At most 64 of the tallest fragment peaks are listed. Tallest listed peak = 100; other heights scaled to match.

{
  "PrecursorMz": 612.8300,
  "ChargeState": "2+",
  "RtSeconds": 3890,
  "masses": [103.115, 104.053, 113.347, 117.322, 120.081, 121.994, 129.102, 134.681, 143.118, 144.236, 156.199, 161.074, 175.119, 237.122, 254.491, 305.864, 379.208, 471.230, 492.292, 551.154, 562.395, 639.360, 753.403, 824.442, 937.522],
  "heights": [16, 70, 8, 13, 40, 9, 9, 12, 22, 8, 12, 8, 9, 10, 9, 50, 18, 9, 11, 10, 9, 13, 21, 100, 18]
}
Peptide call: VGMLANFLGFR, probability 0.99
Molecular formula: C57H89N15O13S
Precursor error: -2.5 ppm
Bonds covered: 7 of 10
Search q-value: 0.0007
Protein match: Angiotensinogen (AGT, P01019)
Residues: 97-107
Taxon: Homo sapiens
Measured neutral mass: 1223.645 Da
Assignments: 824.442 y7; 104.053 Imm-M; 120.081 Imm-F; 753.403 y6; 937.522 y8; 379.208 y3; 639.360 y5; 492.292 y4; 129.102 a2; 175.119 y1

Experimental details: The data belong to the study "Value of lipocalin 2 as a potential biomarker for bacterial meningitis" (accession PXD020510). The sample is from Homo sapiens. The sample: material: cerebrospinal fluid. Enzyme: trypsin. The peptides were measured on Q Exactive HF.